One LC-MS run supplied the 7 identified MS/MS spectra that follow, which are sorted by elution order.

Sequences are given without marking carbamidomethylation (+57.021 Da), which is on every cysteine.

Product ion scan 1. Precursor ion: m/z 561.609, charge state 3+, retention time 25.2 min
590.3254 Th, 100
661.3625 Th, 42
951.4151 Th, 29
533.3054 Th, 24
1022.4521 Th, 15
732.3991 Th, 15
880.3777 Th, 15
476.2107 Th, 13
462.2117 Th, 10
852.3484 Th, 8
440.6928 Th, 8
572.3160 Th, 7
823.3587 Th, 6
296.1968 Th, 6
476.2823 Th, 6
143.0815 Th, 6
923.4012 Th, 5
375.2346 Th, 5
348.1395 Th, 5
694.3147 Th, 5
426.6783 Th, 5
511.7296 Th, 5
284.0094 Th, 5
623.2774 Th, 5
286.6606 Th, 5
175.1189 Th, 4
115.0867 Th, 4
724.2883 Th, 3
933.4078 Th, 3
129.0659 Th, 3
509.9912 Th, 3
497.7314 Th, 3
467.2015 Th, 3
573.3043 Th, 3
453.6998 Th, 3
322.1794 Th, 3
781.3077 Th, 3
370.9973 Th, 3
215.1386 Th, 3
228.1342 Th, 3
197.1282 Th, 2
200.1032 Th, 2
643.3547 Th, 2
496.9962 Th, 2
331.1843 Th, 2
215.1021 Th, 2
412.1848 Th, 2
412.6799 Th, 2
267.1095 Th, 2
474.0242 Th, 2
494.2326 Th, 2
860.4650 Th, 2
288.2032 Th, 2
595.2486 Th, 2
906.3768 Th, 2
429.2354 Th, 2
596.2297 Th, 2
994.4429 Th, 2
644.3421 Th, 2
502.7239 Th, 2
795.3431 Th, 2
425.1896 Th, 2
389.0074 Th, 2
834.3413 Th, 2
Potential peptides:
#1 VQEHEAEGAAAGGTSIR (almost certain, 99%)
Mods: none | Matched intensity: 79% | Stretches of unproven order: V1-Q2, E3-H4
Annotated peaks: {"590.3254": "y6", "661.3625": "y7", "951.4151": "b9", "533.3054": "y5", "1022.4521": "b10", "732.3991": "y8", "880.3777": "b8", "476.2107": "b9++", "440.6928": "b8++", "572.3160": "y6-H2O", "823.3587": "b7", "476.2823": "y4", "143.0815": "int(AA)", "375.2346": "y3", "694.3147": "b6", "511.7296": "b10++", "623.2774": "b5", "286.6606": "y6-H2O++", "175.1189": "y1", "115.0867": "int(AA-CO)", "933.4078": "b9-H2O", "129.0659": "int(GA)", "467.2015": "b9-H2O++", "573.3043": "y6-NH3", "322.1794": "y7-H2O++", "228.1342": "b2", "200.1032": "int(GAA)", "643.3547": "y7-H2O", "331.1843": "y7++", "412.1848": "b7++", "267.1095": "int(EH)", "494.2326": "b4", "860.4650": "y10", "288.2032": "y2", "644.3421": "y7-NH3", "502.7239": "b10-H2O++"}

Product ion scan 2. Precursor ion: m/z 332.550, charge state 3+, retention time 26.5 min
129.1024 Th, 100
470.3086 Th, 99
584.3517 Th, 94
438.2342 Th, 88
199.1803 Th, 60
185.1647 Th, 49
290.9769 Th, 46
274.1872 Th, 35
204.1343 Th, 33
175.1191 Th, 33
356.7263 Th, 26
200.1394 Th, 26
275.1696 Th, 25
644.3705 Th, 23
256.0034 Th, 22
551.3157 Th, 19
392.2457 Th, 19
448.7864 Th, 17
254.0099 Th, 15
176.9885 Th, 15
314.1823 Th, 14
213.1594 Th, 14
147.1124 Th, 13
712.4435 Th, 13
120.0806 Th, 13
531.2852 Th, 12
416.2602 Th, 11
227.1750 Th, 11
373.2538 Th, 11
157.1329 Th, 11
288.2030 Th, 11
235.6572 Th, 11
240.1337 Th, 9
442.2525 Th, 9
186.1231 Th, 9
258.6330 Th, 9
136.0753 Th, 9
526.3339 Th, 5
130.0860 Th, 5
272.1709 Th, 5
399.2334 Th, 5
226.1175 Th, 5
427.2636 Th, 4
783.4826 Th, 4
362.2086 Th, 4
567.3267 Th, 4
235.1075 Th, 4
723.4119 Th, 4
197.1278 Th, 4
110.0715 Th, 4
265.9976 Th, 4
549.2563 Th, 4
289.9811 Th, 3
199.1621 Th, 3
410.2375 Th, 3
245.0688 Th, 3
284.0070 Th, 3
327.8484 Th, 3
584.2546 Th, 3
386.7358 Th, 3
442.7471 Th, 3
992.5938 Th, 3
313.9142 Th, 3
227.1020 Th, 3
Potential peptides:
#1 VLAKNPVVR (almost certain, 99%)
Mods: none | Matched intensity: 40% | Stretches of unproven order: none
Annotated peaks: {"470.3086": "y4", "584.3517": "y5", "185.1647": "a2", "274.1872": "y2", "175.1191": "y1", "356.7263": "y6++", "392.2457": "y7++", "448.7864": "y8++", "314.1823": "int(AKN)", "213.1594": "b2", "712.4435": "y6", "373.2538": "y3", "235.6572": "y4++", "526.3339": "b5", "427.2636": "int(LAKN)", "783.4826": "y7", "567.3267": "y5-NH3", "410.2375": "int(NPVV)"}

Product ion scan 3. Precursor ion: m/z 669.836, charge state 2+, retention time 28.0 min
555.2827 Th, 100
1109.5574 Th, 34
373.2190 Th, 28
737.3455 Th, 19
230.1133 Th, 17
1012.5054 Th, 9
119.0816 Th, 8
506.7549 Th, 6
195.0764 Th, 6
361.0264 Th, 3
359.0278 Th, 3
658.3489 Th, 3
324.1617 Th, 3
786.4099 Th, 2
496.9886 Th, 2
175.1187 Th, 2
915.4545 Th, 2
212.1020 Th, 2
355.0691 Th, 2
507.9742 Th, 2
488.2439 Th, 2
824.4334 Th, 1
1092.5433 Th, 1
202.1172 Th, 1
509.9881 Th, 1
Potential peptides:
#1 TQPPEQGLDPTR (almost certain, 99%)
Mods: none | Matched intensity: 80% | Stretches of unproven order: T1-Q2, G7-L8, P10-T11
Annotated peaks: {"555.2827": "y10++", "1109.5574": "y10", "373.2190": "y3", "230.1133": "b2", "1012.5054": "y9", "506.7549": "y9++", "658.3489": "y6", "786.4099": "y7", "175.1187": "y1", "915.4545": "y8", "212.1020": "b2-H2O", "488.2439": "y4", "202.1172": "a2"}

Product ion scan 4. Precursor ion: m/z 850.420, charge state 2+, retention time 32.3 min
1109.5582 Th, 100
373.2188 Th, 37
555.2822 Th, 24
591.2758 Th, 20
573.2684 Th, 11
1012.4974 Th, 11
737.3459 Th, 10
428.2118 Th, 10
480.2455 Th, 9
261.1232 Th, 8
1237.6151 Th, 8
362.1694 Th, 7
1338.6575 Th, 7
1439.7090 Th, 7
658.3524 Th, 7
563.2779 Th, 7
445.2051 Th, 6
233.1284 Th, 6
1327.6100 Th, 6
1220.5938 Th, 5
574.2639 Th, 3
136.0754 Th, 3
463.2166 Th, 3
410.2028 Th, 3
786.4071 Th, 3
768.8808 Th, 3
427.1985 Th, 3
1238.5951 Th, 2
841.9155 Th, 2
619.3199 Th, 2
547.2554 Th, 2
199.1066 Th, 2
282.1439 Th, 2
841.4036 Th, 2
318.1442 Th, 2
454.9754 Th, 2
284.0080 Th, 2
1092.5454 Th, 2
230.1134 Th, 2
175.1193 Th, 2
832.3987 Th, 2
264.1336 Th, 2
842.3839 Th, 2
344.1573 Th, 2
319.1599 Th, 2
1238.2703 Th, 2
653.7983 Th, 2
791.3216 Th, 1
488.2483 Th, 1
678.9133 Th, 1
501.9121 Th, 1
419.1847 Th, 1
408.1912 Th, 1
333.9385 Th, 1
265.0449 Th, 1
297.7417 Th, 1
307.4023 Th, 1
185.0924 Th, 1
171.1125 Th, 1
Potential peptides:
#1 YPTTQPPEQGLDPTR (almost certain, 99%)
Mods: none | Matched intensity: 83% | Stretches of unproven order: P7-E8, G10-L11, P13-T14
Annotated peaks: {"1109.5582": "y10", "373.2188": "y3", "555.2822": "y10++", "591.2758": "b5", "573.2684": "b5-H2O", "1012.4974": "y9", "428.2118": "int(PTTQ)", "261.1232": "b2", "1237.6151": "y11", "362.1694": "b3", "1338.6575": "y12", "1439.7090": "y13", "658.3524": "y6", "563.2779": "a5", "445.2051": "b4-H2O", "233.1284": "a2", "1327.6100": "b12", "1220.5938": "y11-NH3", "136.0754": "imm Y", "463.2166": "b4", "786.4071": "y7", "768.8808": "y14++", "841.9155": "parent-NH3++", "619.3199": "y11++", "199.1066": "int(PT)", "841.4036": "parent-H2O++", "1092.5454": "y10-NH3", "230.1134": "int(TQ)", "175.1193": "y1", "344.1573": "b3-H2O", "488.2483": "y4", "171.1125": "int(GL)"}

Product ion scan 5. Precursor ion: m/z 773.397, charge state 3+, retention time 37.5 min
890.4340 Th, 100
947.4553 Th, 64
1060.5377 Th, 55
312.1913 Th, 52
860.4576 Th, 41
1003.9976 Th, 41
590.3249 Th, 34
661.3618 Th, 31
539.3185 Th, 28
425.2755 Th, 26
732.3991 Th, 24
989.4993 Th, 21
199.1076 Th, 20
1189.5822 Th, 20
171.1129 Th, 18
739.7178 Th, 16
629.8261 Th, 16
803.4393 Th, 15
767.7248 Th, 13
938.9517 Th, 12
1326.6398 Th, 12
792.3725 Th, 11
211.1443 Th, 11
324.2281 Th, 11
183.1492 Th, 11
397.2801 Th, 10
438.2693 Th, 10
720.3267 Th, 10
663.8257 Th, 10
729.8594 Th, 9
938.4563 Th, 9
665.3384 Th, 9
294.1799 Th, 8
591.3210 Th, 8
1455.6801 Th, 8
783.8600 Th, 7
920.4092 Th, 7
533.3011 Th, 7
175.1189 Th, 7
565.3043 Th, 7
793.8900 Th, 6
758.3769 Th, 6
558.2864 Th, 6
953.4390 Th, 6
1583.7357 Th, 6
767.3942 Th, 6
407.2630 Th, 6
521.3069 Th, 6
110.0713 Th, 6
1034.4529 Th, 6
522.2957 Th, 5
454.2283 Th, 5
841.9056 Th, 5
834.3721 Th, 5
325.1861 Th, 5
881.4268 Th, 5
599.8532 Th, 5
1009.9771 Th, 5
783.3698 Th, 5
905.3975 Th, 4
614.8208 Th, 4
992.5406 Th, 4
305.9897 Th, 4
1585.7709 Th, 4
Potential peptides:
#1 TPLLNPVQEHEAEGAAAGGTSIR (almost certain, 99%)
Mods: none | Matched intensity: 93% | Stretches of unproven order: G19-I22
Annotated peaks: {"890.4340": "y18++", "947.4553": "y19++", "1060.5377": "y12", "312.1913": "b3", "860.4576": "y10", "1003.9976": "y20++", "590.3249": "y6", "661.3618": "y7", "539.3185": "b5", "425.2755": "b4", "732.3991": "y8", "989.4993": "y11", "199.1076": "b2", "1189.5822": "y13", "171.1129": "a2", "739.7178": "y22+++", "629.8261": "b11++", "803.4393": "y9", "767.7248": "parent-NH3+++", "938.9517": "y19-H2O++ isotope", "1326.6398": "y14", "792.3725": "y16++", "211.1443": "int(PL)", "324.2281": "int(PLL)", "183.1492": "int(PL-CO)", "397.2801": "a4", "438.2693": "int(PLLN)", "720.3267": "int(PVQEHE)", "663.8257": "y14++", "729.8594": "b13++", "938.4563": "y19-H2O++", "665.3384": "b12++", "294.1799": "b3-H2O", "1455.6801": "y15", "783.8600": "y16-NH3++", "533.3011": "y5", "175.1189": "y1", "565.3043": "b10++", "793.8900": "b15++", "758.3769": "b14++", "1583.7357": "y16", "767.3942": "parent-H2O+++", "407.2630": "b4-H2O", "521.3069": "b5-H2O", "110.0713": "imm H", "522.2957": "b5-NH3", "454.2283": "int(PVQE)", "841.9056": "y17++", "325.1861": "int(LNP)", "881.4268": "y18-H2O++", "783.3698": "y16-H2O++", "992.5406": "b9"}

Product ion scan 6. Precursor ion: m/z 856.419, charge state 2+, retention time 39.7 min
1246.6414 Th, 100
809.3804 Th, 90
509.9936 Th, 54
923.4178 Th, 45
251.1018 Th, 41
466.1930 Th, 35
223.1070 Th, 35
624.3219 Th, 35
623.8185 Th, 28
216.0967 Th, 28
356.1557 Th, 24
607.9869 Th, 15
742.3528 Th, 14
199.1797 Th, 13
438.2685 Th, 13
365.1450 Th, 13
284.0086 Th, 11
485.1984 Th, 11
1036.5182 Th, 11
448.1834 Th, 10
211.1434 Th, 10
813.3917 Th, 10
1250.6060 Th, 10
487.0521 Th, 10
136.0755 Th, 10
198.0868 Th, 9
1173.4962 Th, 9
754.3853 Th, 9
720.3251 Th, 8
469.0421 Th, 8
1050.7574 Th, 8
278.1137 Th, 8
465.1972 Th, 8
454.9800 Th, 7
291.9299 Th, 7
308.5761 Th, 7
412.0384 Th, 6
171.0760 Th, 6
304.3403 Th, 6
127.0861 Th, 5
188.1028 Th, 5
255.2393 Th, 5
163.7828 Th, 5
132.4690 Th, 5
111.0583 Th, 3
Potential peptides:
#1 SYNTPLLNPVQEHEA (almost certain, 99%)
Mods: none | Matched intensity: 69% | Stretches of unproven order: S1-Y2, P5-L7, P9-Q11, H13-A15
Annotated peaks: {"1246.6414": "y11", "809.3804": "y7", "923.4178": "y8", "251.1018": "b2", "466.1930": "b4", "223.1070": "a2", "624.3219": "y11++ isotope", "623.8185": "y11++", "216.0967": "int(NT)", "356.1557": "y3", "438.2685": "int(PLLN)", "365.1450": "b3", "485.1984": "y4", "448.1834": "b4-H2O", "211.1434": "int(PL)", "136.0755": "imm Y", "198.0868": "int(NT-H2O)", "720.3251": "int(PVQEHE)", "278.1137": "int(YN)", "188.1028": "int(NT-CO)"}

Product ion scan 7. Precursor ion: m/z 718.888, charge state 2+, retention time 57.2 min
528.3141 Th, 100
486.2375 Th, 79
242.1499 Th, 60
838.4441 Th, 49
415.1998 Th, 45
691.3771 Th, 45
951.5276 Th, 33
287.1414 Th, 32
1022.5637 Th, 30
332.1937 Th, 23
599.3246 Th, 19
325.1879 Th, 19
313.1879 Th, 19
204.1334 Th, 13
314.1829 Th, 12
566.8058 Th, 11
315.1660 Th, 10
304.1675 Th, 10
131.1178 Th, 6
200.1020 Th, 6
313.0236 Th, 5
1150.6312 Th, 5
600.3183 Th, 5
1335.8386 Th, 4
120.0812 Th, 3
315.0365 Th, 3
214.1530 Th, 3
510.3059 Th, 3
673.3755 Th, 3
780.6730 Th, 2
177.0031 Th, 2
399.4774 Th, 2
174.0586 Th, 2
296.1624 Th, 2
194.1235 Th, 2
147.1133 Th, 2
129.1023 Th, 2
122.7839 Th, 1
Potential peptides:
#1 [Acetyl]-MLQAIFYPVQGK (almost certain, 99%)
Mods: acetylation on the N-terminus | Matched intensity: 91% | Stretches of unproven order: P8-V9
Annotated peaks: {"528.3141": "y5", "486.2375": "b4", "242.1499": "int(LQ)", "838.4441": "y7", "415.1998": "b3", "691.3771": "y6", "951.5276": "y8", "287.1414": "b2", "1022.5637": "y9", "332.1937": "y3", "599.3246": "b5", "325.1879": "int(PVQ)", "313.1879": "int(LQA)", "204.1334": "y2", "314.1829": "y3-H2O", "315.1660": "y3-NH3", "200.1020": "int(QA)", "1150.6312": "y10", "120.0812": "imm F", "214.1530": "int(LQ-CO)", "174.0586": "b1", "147.1133": "y1", "129.1023": "y1-H2O"}

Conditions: Biological source: Homo sapiens. Note that fragmentation was by HCD.